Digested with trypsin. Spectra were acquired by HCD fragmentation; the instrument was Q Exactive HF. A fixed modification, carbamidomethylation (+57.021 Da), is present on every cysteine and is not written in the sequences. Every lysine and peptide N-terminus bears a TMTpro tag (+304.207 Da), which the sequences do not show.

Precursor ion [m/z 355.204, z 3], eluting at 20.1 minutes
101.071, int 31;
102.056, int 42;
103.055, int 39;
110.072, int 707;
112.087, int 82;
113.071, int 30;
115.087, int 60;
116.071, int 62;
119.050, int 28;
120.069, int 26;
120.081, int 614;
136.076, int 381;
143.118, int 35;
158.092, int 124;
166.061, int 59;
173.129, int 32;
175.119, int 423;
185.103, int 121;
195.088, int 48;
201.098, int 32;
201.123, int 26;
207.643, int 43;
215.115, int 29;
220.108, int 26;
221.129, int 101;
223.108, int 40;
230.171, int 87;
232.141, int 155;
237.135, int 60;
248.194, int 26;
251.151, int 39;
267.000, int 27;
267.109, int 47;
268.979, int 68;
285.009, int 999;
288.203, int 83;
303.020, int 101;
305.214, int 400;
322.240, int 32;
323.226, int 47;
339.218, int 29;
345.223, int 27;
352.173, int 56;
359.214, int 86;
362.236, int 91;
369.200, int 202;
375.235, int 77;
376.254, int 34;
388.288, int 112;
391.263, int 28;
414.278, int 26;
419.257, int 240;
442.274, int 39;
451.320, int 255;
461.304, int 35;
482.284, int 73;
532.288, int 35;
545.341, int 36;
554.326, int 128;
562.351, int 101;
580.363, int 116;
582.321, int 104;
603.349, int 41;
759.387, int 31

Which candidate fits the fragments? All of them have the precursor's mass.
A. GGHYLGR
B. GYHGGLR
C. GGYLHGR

Candidate C: GGYLHGR. How many b and y ions match? 5 for A, 4 for B and 8 for C.

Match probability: 0.99
Peak assignments:
y1 +R	175.119
y2 +G	232.141
y3 +H	369.200
y3²⁺	185.103
y4 +L	482.284
b1 +G	362.236
b2 +G	419.257
b3 +Y	582.321
y1-NH3	158.092
y2-NH3	215.115
y3-NH3	352.173
a2	391.263
a3	554.326
Imm-H	110.072
Imm-R-NH3	112.087
Imm-Y	136.076
whole tag	305.214